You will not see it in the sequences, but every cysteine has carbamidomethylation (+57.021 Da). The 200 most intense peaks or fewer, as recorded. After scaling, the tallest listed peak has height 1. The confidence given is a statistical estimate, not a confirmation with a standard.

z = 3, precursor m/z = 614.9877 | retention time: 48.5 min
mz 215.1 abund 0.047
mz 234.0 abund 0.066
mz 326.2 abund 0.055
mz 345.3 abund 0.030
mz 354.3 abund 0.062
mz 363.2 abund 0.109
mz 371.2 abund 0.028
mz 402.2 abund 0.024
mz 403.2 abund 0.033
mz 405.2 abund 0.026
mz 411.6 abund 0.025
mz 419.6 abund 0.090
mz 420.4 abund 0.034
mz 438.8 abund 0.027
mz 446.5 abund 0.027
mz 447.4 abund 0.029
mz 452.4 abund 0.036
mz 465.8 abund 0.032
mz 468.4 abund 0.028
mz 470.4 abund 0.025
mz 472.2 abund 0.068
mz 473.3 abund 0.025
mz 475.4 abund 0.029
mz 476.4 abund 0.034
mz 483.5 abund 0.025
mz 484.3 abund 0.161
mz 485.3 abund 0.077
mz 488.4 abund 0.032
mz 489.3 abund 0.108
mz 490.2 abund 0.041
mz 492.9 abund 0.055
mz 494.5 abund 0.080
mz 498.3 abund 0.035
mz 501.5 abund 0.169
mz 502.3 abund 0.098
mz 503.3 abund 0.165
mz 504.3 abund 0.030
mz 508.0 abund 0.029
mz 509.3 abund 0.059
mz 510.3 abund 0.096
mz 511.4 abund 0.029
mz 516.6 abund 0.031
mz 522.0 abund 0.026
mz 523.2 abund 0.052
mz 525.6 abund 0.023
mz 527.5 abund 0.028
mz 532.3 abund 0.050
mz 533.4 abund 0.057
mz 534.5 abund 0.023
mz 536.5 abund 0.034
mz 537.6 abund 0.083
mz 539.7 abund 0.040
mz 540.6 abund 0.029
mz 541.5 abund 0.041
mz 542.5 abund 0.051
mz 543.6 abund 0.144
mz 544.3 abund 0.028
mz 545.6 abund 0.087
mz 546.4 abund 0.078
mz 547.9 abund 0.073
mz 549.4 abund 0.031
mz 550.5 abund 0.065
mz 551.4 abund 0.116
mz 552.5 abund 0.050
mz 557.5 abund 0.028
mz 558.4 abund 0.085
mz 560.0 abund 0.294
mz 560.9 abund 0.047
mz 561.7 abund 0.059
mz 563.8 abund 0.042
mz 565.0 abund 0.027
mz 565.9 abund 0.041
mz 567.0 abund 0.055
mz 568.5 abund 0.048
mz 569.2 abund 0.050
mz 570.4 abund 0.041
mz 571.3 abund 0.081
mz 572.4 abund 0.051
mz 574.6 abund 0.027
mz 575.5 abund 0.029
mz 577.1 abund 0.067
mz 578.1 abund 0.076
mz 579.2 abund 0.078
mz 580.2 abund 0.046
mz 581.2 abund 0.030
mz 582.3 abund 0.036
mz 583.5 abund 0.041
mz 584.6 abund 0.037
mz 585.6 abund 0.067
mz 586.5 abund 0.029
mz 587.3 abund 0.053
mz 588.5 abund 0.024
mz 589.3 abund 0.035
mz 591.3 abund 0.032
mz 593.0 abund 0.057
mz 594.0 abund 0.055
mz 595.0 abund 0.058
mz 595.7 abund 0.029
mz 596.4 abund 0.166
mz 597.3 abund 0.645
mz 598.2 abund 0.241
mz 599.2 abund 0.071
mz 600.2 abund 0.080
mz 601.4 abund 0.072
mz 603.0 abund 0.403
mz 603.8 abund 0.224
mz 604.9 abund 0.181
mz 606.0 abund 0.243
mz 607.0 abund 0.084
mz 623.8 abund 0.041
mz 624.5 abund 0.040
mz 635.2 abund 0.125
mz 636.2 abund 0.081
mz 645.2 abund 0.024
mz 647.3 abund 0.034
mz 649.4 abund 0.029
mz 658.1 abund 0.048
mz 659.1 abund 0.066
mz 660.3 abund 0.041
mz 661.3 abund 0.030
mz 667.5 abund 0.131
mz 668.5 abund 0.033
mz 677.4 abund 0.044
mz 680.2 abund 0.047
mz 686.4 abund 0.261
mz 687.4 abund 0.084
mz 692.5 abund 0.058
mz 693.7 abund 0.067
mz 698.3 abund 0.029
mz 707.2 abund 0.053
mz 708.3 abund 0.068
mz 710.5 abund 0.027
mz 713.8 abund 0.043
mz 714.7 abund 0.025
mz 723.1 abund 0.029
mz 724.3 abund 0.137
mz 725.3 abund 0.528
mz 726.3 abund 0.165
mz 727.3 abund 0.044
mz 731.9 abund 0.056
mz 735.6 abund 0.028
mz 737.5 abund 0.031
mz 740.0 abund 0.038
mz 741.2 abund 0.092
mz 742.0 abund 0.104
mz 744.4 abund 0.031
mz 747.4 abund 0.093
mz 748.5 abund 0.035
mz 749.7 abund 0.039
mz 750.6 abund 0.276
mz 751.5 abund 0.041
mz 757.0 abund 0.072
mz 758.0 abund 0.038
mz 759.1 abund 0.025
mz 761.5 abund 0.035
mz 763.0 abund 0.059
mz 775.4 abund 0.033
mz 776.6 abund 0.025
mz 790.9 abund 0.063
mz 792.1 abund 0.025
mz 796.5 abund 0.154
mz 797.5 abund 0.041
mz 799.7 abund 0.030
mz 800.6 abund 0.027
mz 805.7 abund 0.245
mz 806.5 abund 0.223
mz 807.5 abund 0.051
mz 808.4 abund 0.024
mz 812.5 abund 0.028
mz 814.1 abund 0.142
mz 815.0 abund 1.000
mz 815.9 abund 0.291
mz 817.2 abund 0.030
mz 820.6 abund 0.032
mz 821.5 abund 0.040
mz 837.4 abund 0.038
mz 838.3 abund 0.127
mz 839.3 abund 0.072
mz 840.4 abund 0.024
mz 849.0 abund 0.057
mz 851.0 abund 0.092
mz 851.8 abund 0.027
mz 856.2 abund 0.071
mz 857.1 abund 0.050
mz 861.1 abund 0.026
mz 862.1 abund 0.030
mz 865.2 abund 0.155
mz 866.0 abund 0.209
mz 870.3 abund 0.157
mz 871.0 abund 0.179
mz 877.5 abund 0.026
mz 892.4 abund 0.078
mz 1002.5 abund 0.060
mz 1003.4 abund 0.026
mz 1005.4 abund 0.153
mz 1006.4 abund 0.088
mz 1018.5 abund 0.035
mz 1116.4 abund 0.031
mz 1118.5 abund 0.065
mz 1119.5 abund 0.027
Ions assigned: y3+ 363.2 | y4+ 510.3 | y5+ 597.3 | y6+ 725.3 | y7+ 838.3 | y7++ 419.6 | y11++ 686.4 | y12++ 750.6 | y13++ 815.0 | b2+ 215.1 | b4+ 472.2 | b5+ 635.2 | b7+ 892.4 | b8+ 1005.4 | b8++ 503.3 | b9++ 560.0 | b11++ 667.5 | b13++ 805.7 | b13-H2O++ 796.5 | b12++ or y12-H2O++ 741.2 | b4+ isotope 473.3 | y4+ isotope 511.4 | y5+ isotope 598.2 | y6+ isotope 726.3 | y7+ isotope 839.3 | b8+ isotope 1006.4
Best hit: LTEQYKELLQSFQ[Deamidated]SK
Posterior probability: 85%
Close rivals: LTEQYKELLQ[Deamidated]SFQSK, 10%
Localization is not certain.
Mods: deamidation on Q13 | Monoisotopic mass: 1841.9411 Da | Precursor error: +0.1 ppm | Bond coverage: 11 of 14 | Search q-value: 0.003 | Protein's organism: Mus musculus

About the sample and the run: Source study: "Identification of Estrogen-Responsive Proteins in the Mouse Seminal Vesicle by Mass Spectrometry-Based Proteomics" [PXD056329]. The biological material was derived from Mus musculus. Digested with trypsin. Data acquired on LTQ Orbitrap Velos. Fragment tolerance: 0.5 m/z.